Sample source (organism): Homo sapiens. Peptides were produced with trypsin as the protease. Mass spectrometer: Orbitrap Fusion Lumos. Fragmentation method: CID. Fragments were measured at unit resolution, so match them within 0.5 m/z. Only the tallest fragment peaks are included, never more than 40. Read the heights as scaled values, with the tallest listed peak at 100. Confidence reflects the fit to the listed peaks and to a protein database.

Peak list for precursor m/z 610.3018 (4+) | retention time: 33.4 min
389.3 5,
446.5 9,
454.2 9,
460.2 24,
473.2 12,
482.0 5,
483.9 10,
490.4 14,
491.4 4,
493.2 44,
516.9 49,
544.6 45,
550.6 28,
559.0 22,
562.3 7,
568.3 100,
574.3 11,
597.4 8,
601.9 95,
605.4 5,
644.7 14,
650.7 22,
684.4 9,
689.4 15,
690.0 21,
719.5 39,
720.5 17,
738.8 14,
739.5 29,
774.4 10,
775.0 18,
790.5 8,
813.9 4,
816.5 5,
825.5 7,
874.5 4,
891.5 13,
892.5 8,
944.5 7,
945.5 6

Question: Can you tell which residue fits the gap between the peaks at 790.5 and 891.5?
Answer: Here the gap is 101.0, a match for threonine (T) with its residue mass of 101.0.

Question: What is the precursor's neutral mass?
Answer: The calculation (m/z − 1.00728) × 4 returns 2437.178 Da.

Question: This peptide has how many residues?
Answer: 19 residues.

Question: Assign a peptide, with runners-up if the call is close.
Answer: [TMT6plex]-WSPHHNC[Carbamidomethyl]TQVATANDTTLR
Chance of being right: 0.99
Other candidates: n/a

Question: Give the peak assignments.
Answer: y3 at 389.3 | y8^2 at 446.5 | b9^3 at 460.2 | y9^2 at 482.0 | y4 at 490.4 | y4 13C at 491.4 | b10^3 at 493.2 | b11^3 at 516.9 | b12^3 at 550.6 | y15^3 at 568.3 | y5 at 605.4 | b9^2 at 689.4 | y6 at 719.5 | y6 13C at 720.5 | b10^2 at 738.8 | y7 at 790.5 | y8 at 891.5 | y8 13C at 892.5 | y9-H2O at 944.5

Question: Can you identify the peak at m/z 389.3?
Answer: You are looking at y3 at m/z 389.3, which corresponds to the last 3 residues (TLR), charge 1+.

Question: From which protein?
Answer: EARP and GARP complex-interacting protein 1 (EIPR1, Q53HC9), residues 192 to 210.

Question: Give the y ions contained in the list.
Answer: y3, y4, y5, y6, y7, y8, y9 and y15.